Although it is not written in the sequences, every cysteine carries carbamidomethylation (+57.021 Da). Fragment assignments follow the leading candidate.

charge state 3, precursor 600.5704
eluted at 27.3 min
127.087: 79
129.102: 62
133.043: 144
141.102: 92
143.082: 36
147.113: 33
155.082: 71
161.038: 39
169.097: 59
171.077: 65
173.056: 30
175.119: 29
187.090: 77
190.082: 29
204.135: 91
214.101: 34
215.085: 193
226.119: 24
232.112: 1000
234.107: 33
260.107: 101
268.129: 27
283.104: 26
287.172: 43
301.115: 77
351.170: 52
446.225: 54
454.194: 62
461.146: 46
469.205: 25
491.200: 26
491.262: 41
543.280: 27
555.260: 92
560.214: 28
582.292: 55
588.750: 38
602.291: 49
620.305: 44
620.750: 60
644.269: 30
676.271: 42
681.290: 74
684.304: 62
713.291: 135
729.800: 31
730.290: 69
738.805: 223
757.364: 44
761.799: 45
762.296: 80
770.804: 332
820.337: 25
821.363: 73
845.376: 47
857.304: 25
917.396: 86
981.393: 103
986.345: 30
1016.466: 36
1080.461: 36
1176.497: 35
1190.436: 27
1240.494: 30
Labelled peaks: 147.113 is y1, 204.135 is y2, 351.170 is y3, 555.260 is y5, 684.304 is y6, 821.363 is y7, 981.393 is y8, 491.200 is y8²⁺, 1080.461 is y9, 1240.494 is y10, 620.750 is y10²⁺, 713.291 is y12²⁺, 770.804 is y13²⁺, 820.337 is y14²⁺, 260.107 is b2, 560.214 is b5, 129.102 is y1-H2O, 287.172 is y3-CH4SO, 491.262 is y5-CH4SO, 620.305 is y6-CH4SO, 757.364 is y7-CH4SO, 917.396 is y8-CH4SO, 1016.466 is y9-CH4SO, 1176.497 is y10-CH4SO, 588.750 is y10-CH4SO²⁺, 676.271 is y11-NH3²⁺, 681.290 is y12-CH4SO²⁺, 738.805 is y13-CH4SO²⁺, 761.799 is y13-H2O²⁺, 762.296 is y13-NH3²⁺, 133.043 is a1, 232.112 is a2, 173.056 is internal-N[+0.9840]G, 301.115 is internal-N[+0.9840]GQ, 461.146 is internal-N[+0.9840]GQC
Putative peptide: CVN[+0.9840]GQCVCHEGFM[+15.9949]GK [98%]
Modifications: deamidation on N3 and oxidation on M13
Chemical formula: C71H110N22O25S4
Calculated monoisotopic mass: 1798.6895 Da
Mass error: -0.1 ppm
Intensity explained: 71%
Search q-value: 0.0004
Protein: Tenascin (TNC, P24821)
Taxon: Homo sapiens
Order taken from the database: G4-Q5, G11-F12

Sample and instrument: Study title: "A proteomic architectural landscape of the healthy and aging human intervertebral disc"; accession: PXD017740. The sample derives from Homo sapiens. Recorded for this sample: material: intervertebral disc; extract: 4M guanidine hydrochloride extract, tryptic peptides; fraction: high pH reversed-phase fraction 2. The sample was digested using trypsin. Setup: Orbitrap Fusion Lumos, HCD.